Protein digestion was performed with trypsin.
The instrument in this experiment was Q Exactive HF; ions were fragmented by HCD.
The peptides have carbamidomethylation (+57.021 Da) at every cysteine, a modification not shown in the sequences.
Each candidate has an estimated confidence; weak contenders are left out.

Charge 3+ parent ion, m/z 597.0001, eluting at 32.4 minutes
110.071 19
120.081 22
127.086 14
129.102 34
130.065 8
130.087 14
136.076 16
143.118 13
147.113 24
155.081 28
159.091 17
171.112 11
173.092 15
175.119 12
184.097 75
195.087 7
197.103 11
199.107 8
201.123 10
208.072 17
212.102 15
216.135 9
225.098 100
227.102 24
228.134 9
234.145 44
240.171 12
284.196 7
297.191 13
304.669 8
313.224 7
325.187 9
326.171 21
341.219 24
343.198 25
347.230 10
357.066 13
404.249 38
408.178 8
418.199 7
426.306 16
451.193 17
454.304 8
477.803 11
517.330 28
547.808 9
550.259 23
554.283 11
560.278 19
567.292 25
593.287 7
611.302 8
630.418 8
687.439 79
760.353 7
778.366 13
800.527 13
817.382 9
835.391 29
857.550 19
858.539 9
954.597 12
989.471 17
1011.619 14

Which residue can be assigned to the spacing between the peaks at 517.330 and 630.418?
The gap equals 113.088 and corresponds to leucine or isoleucine (L/I), which has a residue mass of 113.084.

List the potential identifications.
#1 SHPEVK[Succinyl]GPGIGLLGISK: 99%

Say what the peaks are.
- H immonium, 110.071
- int. GP-CO, 127.086
- y1-H2O, 129.102
- y1-NH3, 130.087
- int. GI-CO, 143.118
- y1, 147.113
- int. GP, 155.081
- int. GI, 171.112
- a2, 197.103
- int. PE-CO, 199.107
- int. IS, 201.123
- int. GPG, 212.102
- y2-H2O, 216.135
- b2, 225.098
- int. PE, 227.102
- int. GIG, 228.134
- y2, 234.145
- int. IGL, 284.196
- int. GPGI, 325.187
- int. PEV, 326.171
- int. GIGL, 341.219
- y3, 347.230
- y4, 404.249
- b7 2+, 418.199
- b4, 451.193
- y10 2+, 477.803
- y5, 517.330
- b5, 550.259
- int. PEVK[Succinyl], 554.283
- int. PEVK[Succinyl]G, 611.302
- y6, 630.418
- y7, 687.439
- b6, 778.366
- y8, 800.527
- b7-H2O, 817.382
- b7, 835.391
- y9, 857.550
- y10, 954.597
- b9, 989.471
- y11, 1011.619

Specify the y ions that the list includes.
y1, y2, y3, y4, y5, y6, y7, y8, y9, y10 and y11.

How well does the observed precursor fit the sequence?
A theoretical m/z of 597.0000 puts the error at +0.2 ppm.

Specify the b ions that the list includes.
b2, b4, b5, b6, b7 and b9.

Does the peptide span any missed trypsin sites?
None present.